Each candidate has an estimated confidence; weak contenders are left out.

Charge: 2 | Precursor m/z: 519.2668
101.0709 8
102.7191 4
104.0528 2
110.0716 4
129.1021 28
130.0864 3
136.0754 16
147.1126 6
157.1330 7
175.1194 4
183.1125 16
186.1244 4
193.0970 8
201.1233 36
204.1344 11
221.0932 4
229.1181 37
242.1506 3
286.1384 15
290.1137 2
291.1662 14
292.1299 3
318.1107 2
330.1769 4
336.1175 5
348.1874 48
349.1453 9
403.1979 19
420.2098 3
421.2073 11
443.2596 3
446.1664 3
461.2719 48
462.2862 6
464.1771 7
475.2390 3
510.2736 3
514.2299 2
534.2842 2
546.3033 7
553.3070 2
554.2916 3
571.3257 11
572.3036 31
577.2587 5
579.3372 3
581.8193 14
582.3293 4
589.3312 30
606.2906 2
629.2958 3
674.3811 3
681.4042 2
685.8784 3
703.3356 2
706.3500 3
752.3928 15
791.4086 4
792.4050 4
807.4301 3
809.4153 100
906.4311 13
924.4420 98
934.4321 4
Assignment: LDGYQLGSGK [99%]
Elemental formula: C45H72N12O16
Calculated mass: 1036.5189 Da
Mass error: +0.1 ppm
Backbone bonds with an ion: 9 of 9
Organism: Akkermansia muciniphila
Residues the ladder does not order: none
Ions assigned: [(101.0709, "imm(Q)"), (129.1021, "y1-H2O"), (130.0864, "y1-NH3"), (136.0754, "imm(Y)"), (147.1126, "y1"), (186.1244, "y2-H2O"), (193.0970, "int GY-CO"), (201.1233, "a2"), (204.1344, "y2"), (221.0932, "int GY"), (229.1181, "b2"), (242.1506, "int QL"), (286.1384, "b3"), (291.1662, "y3"), (292.1299, "int YQ"), (330.1769, "y4-H2O"), (336.1175, "int DGY"), (348.1874, "y4"), (443.2596, "y5-H2O"), (461.2719, "y5"), (464.1771, "int DGYQ"), (572.3036, "y6-NH3"), (577.2587, "b5"), (589.3312, "y6"), (752.3928, "y7"), (791.4086, "y8-H2O"), (809.4153, "y8"), (906.4311, "y9-H2O"), (924.4420, "y9")]

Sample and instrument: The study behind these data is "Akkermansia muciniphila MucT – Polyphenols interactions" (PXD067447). Sample from Akkermansia muciniphila ATCC BAA-835. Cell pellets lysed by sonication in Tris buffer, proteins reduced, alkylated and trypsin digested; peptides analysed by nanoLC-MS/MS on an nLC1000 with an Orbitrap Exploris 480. Experimental condition: strain: MucT (ATCC BAA-835); material: cells; medium: basal medium; treatment: vehicle control; time: 21 h. Proteins were proteolysed with trypsin. Spectra from Orbitrap Exploris 480, fragmentation method HCD.